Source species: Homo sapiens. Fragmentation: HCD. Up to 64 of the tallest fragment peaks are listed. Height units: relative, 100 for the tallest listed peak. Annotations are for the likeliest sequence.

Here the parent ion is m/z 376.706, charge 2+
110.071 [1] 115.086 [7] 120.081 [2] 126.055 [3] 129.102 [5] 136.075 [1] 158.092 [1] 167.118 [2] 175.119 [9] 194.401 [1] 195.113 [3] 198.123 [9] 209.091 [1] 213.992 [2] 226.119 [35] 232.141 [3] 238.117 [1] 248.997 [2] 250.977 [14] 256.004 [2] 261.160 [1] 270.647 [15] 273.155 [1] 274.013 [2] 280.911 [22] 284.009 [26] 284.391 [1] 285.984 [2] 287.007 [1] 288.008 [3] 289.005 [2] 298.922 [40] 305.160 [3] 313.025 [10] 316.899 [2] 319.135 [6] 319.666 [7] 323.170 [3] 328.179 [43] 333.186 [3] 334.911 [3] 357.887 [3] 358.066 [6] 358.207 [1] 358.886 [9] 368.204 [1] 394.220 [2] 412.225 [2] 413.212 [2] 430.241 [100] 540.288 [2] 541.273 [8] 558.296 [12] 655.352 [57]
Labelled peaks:
y1	175.119
y2	232.141
y3	333.186
y4	430.241
y5	558.296
y6	655.352
y6++	328.179
b2	195.113
b3	323.170
y1-NH3	158.092
y4-H2O	412.225
y4-NH3	413.212
y5-H2O	540.288
y5-NH3	541.273
y5-H2O++	270.647
y6-NH3++	319.666
b3-H2O	305.160
a2	167.118
int(PQ-CO)	198.123
int(PQ)	226.119
Top candidate: PPQPTGR - 99%
Molecular formula: C32H53N11O10; Monoisotopic mass: 751.3977 Da; Bonds covered: 6 of 6; Neutral mass: 751.397 Da